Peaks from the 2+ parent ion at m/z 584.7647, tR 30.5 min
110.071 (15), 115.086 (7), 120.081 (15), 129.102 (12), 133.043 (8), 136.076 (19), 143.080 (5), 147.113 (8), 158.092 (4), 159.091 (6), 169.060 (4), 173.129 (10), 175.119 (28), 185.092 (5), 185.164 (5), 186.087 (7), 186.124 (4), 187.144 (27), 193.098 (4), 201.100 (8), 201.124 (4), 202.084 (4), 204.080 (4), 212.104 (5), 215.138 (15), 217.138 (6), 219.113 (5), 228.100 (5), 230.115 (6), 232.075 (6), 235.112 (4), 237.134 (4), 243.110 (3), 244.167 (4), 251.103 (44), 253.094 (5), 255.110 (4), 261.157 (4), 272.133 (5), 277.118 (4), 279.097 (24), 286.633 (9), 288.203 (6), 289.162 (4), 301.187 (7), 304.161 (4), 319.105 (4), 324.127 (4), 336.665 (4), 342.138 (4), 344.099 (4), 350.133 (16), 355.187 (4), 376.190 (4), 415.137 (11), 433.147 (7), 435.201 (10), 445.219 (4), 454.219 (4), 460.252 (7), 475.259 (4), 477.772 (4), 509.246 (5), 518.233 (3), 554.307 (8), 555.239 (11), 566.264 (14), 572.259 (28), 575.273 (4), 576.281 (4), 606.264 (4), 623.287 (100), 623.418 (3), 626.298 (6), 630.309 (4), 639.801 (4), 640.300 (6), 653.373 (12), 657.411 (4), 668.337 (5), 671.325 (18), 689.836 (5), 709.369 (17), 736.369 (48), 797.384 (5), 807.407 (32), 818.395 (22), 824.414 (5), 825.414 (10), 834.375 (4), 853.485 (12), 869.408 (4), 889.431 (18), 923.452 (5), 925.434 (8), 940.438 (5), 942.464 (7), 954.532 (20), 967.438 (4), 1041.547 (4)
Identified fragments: 175.119 is y1, 289.162 is y3, 509.246 is y5, 566.264 is y6, 623.287 is y7, 736.369 is y8, 807.407 is y9, 967.438 is y10, 202.084 is b3, 433.147 is b5, 158.092 is y1-NH3, 272.133 is y3-NH3, 435.201 is y4-NH3, 606.264 is y7-NH3, 344.099 is b4-H2O, 415.137 is b5-H2O, 319.105 is internal-SC[Carbamidomethyl]A, 133.043 is C(cam) immonium, 136.076 is Y immonium
Ranked matches:
1) GGSC[Carbamidomethyl]AIGGGYGGR - very strong, 99%
PTMs: carbamidomethylation on C4
Precursor error: +4.9 ppm
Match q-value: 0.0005
Measured neutral mass: 1167.515 Da
Termini: one end was not made by the enzyme
Residues whose order the peaks leave open: G1-S3, G9-Y10

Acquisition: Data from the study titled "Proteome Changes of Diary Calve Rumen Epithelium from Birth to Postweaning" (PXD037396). The analysed material came from Bos taurus. Recorded for this sample: strain: Holstein; material: rumen epithelium. Digested with trypsin. Run on Q Exactive HF, fragmented with HCD.